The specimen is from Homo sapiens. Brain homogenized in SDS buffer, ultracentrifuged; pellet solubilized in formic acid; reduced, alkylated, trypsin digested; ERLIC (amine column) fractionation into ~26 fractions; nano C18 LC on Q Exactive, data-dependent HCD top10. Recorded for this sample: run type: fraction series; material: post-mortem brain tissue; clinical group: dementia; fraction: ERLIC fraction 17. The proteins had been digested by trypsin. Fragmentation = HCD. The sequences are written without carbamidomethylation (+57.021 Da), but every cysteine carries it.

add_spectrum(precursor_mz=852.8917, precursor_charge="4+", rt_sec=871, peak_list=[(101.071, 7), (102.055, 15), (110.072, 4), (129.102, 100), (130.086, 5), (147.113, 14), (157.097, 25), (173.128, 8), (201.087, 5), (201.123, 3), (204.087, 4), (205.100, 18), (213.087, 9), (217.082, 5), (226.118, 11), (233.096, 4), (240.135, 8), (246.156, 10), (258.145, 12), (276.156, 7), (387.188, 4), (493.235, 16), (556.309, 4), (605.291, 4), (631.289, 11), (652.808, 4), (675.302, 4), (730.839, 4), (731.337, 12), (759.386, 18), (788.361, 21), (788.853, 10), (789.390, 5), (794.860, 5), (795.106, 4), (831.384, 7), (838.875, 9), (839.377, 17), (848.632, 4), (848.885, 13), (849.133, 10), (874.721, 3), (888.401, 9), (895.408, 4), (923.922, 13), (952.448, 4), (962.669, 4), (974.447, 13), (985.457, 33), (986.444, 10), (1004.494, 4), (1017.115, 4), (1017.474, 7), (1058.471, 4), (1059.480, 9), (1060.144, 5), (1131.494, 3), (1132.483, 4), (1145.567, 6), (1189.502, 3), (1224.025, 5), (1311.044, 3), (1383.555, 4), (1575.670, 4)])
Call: TMKDQALKDDDAETGLTDGEEKEEPKEEEK (99%)
Modifications: none | Elemental formula: C139H226N36O61S | Protein: Synaptotagmin-1 (SYT1, P21579) | Protein positions: 113-142 | Observed mass: 3407.538 Da
What each peak is: 147.11 is y1, 276.16 is y2, 759.39 is y6, 1017.47 is y8, 1145.57 is y9, 730.84 is y12++, 788.36 is y13++, 838.88 is y14++, 895.41 is y15++, 923.92 is y16++, 974.45 is y17++, 1189.50 is y21++, 1059.48 is y28+++, 233.10 is b2, 675.30 is b6, 631.29 is b11++, 731.34 is b13++, 1132.48 is b21++, 129.10 is y1-H2O, 130.09 is y1-NH3, 258.15 is y2-H2O, 387.19 is y3-H2O, 205.10 is a2, 848.63 is parent-NH3++++, 101.07 is imm Q, 102.06 is imm E, 839.38 is y14++ iso1, 848.89 is parent-NH3++++ iso1, 849.13 is parent-NH3++++ iso2